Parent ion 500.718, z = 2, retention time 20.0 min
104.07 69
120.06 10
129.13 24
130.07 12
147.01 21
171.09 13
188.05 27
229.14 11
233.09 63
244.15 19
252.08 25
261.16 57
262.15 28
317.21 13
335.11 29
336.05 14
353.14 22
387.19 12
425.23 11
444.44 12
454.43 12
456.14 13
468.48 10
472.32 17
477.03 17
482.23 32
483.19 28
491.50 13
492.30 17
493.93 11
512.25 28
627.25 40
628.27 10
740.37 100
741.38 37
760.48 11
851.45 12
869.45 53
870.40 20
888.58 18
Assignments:
129.13 y1-H2O
147.01 y1
233.09 a2
244.15 y2-H2O
261.16 b2
262.15 y2
425.23 y3
512.25 y4
627.25 y5
628.27 y5 M+1
740.37 y6
741.38 y6 M+1
869.45 y7
870.40 y7 M+1
Putative peptide: MELDSYDK (very strong)
Chemical formula: C42H65N9O17S | Explained intensity: 52% | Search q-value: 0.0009 | From protein: Extracellular solute-binding protein family 1 (Ccel_2997, B8I8V9) | Measured neutral mass: 999.421 Da | Cleavage: one end was not made by the enzyme | Residues the ladder does not order: none

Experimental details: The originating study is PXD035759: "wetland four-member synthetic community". The sample: organism: Ruminiclostridium cellulolyticum + Desulfovibrio vulgaris + Methanospirillum hungatei + Methanosaeta concilii; strain: H10 + Hildenborough + JF-1 + GP6; material: cells (quad-culture cell pellet); medium: modified VM medium with 10 g/L cellulose. Protease used: trypsin. How were the spectra acquired? On LTQ Orbitrap Elite, using HCD. Fragment m/z values are accurate only to about 0.5.